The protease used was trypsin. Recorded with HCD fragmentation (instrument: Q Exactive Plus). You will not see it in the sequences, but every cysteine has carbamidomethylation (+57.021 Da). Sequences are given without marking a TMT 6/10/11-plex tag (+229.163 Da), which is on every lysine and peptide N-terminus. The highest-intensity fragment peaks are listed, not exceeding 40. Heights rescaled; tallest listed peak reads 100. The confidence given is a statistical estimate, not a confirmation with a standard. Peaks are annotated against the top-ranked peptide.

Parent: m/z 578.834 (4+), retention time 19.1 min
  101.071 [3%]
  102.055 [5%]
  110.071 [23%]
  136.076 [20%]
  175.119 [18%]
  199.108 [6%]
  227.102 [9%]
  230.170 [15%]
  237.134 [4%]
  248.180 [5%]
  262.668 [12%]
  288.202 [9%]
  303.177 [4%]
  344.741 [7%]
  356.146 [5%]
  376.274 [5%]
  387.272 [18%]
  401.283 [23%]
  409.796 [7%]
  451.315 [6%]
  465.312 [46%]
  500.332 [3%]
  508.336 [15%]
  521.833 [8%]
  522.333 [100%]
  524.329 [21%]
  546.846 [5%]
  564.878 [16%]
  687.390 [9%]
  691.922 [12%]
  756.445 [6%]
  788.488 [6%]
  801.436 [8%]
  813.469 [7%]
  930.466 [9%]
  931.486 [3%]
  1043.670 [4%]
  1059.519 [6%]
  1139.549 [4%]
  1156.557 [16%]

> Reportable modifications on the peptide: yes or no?
No.

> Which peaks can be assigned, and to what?
522.333 [b5²⁺], 465.312 [b4²⁺], 401.283 [b3²⁺], 110.071 [imm(H)], 524.329 [y4], 136.076 [imm(Y)], 387.272 [y3], 175.119 [y1], 230.170 [cleaved tag], 262.668 [y4²⁺], 691.922 [b8²⁺], 227.102 [internal PE], 288.202 [y2], 687.390 [y5], 801.436 [y6], 344.741 [b2²⁺], 813.469 [b10²⁺], 199.108 [internal PE-CO], 756.445 [b9²⁺], 1059.519 [y8], 102.055 [imm(E)], 356.146 [internal PEE], 237.134 [internal HV], 1139.549 [y9-NH3], 101.071 [imm(Q)]

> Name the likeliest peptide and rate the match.
KTLQNLPEENYHVLR, very high

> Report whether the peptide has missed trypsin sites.
1 in total, after K1.

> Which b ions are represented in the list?
b2, b3, b4, b5, b8, b9 and b10.

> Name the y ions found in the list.
y1, y2, y3, y4, y5, y6 and y8.